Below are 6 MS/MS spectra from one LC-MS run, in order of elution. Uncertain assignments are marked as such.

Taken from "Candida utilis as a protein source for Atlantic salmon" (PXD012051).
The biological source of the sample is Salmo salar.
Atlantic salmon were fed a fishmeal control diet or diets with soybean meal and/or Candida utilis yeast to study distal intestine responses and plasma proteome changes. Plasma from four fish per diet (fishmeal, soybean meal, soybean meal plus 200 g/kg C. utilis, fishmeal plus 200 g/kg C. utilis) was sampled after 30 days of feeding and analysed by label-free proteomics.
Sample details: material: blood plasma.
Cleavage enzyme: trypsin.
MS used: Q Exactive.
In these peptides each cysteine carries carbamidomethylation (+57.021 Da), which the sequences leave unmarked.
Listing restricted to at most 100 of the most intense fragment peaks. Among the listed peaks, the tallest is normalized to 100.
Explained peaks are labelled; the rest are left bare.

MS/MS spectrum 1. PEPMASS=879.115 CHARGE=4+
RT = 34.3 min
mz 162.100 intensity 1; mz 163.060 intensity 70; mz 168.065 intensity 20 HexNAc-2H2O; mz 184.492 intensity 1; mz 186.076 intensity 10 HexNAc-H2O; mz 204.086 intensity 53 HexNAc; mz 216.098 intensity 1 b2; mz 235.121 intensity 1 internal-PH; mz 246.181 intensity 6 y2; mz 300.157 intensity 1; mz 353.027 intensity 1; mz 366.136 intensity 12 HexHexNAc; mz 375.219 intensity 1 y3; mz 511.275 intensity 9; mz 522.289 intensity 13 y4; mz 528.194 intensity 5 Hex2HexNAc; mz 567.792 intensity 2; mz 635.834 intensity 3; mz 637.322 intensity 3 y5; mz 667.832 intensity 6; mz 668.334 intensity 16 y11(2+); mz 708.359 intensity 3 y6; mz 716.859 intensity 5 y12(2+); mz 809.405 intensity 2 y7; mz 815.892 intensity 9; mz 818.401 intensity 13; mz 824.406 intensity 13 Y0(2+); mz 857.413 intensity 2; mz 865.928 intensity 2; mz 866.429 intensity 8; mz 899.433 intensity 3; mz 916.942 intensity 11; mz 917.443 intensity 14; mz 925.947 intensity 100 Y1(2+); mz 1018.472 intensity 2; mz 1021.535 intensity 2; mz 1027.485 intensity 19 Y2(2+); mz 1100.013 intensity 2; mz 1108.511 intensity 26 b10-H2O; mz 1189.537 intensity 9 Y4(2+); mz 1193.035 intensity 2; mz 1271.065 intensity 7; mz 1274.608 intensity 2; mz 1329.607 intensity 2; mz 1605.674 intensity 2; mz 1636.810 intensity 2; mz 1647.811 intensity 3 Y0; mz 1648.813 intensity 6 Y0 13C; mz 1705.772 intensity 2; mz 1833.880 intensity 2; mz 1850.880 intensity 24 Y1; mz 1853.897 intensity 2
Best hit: NTPHKN(HexNAc2Hex9)FTADFEVK at M+1 [90%]
Mods: an N-glycan of composition HexNAc2Hex9 on N6 | Elemental formula: C144H226N22O78 | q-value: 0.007 | Neutral mass: 3512.431 Da (M+1 peak)

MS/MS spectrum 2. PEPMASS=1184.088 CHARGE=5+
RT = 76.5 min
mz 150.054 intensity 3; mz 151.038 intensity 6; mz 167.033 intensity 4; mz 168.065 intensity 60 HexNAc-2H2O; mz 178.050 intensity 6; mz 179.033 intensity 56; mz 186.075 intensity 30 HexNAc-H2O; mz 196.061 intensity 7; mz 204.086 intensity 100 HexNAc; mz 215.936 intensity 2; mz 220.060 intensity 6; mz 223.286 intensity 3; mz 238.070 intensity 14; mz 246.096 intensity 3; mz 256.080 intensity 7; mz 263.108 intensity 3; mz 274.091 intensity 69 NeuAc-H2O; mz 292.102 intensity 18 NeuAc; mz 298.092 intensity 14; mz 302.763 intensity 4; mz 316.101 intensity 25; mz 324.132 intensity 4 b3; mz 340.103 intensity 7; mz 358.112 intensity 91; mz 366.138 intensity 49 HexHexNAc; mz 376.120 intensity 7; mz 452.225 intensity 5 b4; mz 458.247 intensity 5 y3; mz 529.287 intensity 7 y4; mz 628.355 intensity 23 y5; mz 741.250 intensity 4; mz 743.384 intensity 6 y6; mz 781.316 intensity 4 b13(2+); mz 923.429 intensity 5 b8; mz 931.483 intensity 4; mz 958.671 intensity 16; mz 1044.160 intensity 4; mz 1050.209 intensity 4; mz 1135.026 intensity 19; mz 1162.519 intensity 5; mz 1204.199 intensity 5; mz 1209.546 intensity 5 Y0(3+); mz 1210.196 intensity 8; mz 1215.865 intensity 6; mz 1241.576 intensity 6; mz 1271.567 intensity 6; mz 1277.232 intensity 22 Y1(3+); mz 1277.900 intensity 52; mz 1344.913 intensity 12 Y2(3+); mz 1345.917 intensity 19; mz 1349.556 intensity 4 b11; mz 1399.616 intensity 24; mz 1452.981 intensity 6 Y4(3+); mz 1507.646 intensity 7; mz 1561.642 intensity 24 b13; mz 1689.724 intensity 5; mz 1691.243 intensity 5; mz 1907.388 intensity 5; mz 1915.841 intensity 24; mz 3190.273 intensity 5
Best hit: ADHKELNDECHPDPDVELAHCNSTVDVAPWR carrying about 2288 Da of N-glycan of unsettled composition, taking the precursor as the M+2 isotope peak [90%]
Neutral mass: 5915.404 Da

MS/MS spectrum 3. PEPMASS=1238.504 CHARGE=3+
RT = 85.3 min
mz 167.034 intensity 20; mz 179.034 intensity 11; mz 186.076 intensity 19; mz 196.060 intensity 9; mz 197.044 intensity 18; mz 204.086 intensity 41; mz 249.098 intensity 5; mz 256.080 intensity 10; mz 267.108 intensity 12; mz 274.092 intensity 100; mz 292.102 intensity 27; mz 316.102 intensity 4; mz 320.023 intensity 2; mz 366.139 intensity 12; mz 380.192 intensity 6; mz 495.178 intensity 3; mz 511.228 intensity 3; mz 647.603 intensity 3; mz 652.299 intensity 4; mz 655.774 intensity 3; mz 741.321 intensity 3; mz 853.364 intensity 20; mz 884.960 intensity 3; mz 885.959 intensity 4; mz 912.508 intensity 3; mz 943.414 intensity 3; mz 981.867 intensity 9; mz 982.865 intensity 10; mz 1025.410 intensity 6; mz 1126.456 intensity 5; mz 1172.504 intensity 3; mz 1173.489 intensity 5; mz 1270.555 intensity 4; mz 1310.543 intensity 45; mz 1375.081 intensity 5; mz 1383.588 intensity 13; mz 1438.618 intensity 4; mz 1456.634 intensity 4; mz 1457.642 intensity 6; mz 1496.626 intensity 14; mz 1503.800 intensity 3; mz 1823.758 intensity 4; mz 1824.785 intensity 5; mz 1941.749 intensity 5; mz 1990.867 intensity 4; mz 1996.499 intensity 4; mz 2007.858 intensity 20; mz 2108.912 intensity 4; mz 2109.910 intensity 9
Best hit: no confident match
Neutral mass: 3712.490 Da

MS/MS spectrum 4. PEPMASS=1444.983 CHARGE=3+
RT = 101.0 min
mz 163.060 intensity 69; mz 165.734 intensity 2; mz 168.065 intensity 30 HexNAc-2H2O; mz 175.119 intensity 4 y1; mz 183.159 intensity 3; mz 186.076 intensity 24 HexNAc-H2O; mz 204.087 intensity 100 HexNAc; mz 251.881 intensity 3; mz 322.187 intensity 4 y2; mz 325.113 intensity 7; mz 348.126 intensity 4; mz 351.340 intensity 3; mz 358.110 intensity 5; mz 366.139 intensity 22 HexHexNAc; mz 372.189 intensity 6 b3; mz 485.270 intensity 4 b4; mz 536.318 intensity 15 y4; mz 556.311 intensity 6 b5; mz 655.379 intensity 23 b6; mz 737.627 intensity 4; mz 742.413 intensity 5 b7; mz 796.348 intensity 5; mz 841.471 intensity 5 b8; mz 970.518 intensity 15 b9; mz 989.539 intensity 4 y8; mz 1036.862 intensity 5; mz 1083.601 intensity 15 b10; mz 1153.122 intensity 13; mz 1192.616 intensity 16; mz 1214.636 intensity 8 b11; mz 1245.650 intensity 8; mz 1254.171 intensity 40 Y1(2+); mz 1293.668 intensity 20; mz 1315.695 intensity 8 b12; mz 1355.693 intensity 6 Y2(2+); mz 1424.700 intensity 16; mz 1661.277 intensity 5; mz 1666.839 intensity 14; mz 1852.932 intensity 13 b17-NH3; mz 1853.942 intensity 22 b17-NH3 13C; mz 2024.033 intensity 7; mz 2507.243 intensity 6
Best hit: NKEIAVSVEIMTPEN(HexNAc2Hex10)ITIFR at M+2 [90%]
Mods: an N-glycan of composition HexNAc2Hex10 on N15 | Elemental formula: C178H296N28O92S | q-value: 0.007 | Neutral mass: 4331.927 Da (M+2 peak)

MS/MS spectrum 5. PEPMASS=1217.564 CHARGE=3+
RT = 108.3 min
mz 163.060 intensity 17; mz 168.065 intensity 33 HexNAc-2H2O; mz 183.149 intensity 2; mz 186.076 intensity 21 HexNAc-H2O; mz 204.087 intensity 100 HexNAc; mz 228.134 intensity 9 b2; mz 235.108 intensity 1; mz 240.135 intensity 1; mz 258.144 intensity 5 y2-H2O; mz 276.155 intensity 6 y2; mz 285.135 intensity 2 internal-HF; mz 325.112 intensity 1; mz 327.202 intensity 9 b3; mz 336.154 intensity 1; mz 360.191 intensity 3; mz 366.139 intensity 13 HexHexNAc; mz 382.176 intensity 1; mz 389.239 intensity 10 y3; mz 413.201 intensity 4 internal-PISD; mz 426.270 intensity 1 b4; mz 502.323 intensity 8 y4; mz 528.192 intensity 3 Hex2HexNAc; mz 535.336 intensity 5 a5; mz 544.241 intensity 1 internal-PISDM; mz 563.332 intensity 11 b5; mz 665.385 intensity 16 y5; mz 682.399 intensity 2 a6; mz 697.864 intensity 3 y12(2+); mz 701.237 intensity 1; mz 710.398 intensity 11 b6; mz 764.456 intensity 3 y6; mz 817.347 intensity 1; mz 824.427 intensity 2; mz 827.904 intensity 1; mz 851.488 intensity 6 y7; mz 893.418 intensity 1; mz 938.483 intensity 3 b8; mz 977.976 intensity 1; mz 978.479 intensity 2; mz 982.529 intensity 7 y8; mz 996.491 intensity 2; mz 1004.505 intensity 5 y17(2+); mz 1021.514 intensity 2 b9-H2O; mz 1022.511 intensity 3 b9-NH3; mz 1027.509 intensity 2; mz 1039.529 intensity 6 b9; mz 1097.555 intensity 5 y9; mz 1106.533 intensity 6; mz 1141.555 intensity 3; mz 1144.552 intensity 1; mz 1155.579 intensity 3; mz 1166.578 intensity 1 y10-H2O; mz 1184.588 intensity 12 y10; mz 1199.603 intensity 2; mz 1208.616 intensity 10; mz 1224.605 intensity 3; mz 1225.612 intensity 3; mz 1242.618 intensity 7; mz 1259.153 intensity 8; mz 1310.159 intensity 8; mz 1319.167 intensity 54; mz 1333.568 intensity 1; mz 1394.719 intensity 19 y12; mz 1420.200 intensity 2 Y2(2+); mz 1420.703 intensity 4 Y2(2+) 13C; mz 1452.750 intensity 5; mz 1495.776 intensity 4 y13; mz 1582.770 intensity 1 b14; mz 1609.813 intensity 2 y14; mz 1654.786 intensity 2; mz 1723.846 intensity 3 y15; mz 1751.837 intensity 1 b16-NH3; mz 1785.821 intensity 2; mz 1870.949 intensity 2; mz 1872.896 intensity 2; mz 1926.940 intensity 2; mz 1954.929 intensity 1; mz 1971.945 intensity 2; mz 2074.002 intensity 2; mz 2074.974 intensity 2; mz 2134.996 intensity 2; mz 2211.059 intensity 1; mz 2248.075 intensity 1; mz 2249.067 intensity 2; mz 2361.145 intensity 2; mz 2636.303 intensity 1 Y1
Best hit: INVVHFN(HexNAc2Hex5)NTPISDMSVYLLEK at M+1 [90%]
Mods: an N-glycan of composition HexNAc2Hex5 on N7 | Elemental formula: C156H249N29O68S | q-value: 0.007 | Neutral mass: 3649.670 Da (M+1 peak)

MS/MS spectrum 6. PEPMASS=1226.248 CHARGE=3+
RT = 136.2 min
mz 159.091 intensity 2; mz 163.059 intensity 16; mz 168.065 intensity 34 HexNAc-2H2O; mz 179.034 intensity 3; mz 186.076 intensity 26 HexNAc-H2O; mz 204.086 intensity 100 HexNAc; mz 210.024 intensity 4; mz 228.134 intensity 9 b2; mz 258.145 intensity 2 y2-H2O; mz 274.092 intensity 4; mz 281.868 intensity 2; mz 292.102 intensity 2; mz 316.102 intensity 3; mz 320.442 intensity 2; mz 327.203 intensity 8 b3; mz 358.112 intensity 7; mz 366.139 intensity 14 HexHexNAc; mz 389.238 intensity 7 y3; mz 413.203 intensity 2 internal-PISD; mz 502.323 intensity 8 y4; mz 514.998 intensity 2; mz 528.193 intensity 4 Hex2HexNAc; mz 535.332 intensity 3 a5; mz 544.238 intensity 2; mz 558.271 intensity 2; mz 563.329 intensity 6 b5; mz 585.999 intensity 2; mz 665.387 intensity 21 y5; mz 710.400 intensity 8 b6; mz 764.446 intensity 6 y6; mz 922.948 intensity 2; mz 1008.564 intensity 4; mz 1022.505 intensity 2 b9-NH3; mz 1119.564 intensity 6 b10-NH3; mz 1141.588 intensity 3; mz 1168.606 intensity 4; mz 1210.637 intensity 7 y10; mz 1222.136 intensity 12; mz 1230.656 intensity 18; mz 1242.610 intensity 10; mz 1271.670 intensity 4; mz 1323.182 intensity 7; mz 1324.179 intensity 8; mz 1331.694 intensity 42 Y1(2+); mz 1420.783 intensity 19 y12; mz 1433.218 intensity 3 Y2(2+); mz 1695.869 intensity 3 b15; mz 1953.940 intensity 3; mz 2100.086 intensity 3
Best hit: INVVHFNNTPISDMLVYLLEK, glycosylated (about 1216 Da of glycan, composition uncertain), taking the precursor as the M+1 isotope peak [90%]
Neutral mass: 3675.722 Da